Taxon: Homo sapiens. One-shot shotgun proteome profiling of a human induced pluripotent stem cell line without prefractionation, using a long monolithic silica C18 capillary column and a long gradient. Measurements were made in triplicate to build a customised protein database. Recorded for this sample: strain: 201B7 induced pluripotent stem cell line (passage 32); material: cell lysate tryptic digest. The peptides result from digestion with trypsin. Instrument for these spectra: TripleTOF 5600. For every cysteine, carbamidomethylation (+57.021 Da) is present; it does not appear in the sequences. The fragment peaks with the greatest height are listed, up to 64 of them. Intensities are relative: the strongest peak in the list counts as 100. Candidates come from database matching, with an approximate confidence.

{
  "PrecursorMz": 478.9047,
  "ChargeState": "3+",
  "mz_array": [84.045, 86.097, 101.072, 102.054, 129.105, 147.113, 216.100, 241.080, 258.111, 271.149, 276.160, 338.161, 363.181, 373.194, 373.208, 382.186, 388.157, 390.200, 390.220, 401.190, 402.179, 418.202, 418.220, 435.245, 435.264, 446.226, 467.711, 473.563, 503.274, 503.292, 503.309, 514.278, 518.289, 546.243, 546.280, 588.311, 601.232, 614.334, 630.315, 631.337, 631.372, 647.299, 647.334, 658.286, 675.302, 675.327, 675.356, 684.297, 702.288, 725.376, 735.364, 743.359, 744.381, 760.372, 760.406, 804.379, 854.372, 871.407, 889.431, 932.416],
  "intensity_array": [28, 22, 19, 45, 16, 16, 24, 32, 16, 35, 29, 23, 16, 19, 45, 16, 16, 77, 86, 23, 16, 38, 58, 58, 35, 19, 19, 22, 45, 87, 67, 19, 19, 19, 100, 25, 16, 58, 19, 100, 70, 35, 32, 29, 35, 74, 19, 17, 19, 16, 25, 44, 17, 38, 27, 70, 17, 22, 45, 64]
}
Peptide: RNFQEEQINTR
Posterior probability: 99%
Other possibilities: none
Molecular formula: C59H95N21O21 | Theoretical neutral mass: 1433.7011 Da | Intensity explained: 43% | Source protein: DnaJ homolog subfamily C member 10 (DNAJC10, Q8IXB1) | Position in protein: 756-766 | Stretches of unproven order: R1-N2, I8-R11
Peak identities: {"immonium E-H2O": 84.045, "immonium L/I": 86.097, "immonium Q": 101.072, "immonium E": 102.054, "b2": 271.149, "b5^2": 338.161, "a3": 390.220, "b3-NH3": 401.190, "b3": 418.220, "y4": 503.292, "b4": 546.280, "y5-NH3": 614.334, "b5-NH3": 658.286, "b5": 675.327, "y6-NH3": 743.359, "y6": 760.406, "b6": 804.379, "y7": 889.431, "b7": 932.416}